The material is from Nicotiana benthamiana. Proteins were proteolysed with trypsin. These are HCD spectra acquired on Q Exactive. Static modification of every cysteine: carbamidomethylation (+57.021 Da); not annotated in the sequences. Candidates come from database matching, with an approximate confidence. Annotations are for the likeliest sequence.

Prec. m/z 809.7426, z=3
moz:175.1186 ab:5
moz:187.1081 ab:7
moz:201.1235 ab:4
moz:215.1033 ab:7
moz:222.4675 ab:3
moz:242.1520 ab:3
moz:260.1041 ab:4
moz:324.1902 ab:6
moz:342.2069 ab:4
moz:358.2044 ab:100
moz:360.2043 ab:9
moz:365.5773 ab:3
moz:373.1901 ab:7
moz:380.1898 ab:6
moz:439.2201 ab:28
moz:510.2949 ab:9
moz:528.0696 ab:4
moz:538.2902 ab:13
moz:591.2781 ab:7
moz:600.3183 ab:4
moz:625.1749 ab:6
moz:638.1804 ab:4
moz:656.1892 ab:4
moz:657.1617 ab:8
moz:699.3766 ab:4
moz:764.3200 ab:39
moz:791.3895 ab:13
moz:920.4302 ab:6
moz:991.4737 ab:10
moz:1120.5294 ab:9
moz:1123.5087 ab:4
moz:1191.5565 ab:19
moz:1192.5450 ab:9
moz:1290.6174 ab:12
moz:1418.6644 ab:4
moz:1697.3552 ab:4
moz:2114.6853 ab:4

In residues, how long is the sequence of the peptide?
23 amino acid residues.

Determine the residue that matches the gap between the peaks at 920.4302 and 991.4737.
Delta = 71.0435; match: alanine (A) (residue mass 71.0371).

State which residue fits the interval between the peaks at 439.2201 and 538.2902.
A gap of 99.0701 fits valine (V), residue mass 99.0684.

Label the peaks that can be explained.
y1 (175.1186) | y5 (591.2781) | y7 (791.3895) | y8 (920.4302) | y9 (991.4737) | y10 (1120.5294) | y11 (1191.5565) | y12 (1290.6174) | y13 (1418.6644) | b3 (324.1902) | b4 (439.2201) | b5 (538.2902) | a5 (510.2949) | MLQ internal (373.1901)

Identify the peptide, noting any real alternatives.
[-17.0265]-QLVDVVGAMLQVAEAESLEEGTR, high

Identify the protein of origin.
Importin-5 (LOC104238646, A0A1U7XKF3, Nicotiana sylvestris), residues 269 to 291; number of other genes with the same peptide: 4.

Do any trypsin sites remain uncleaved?
No, none.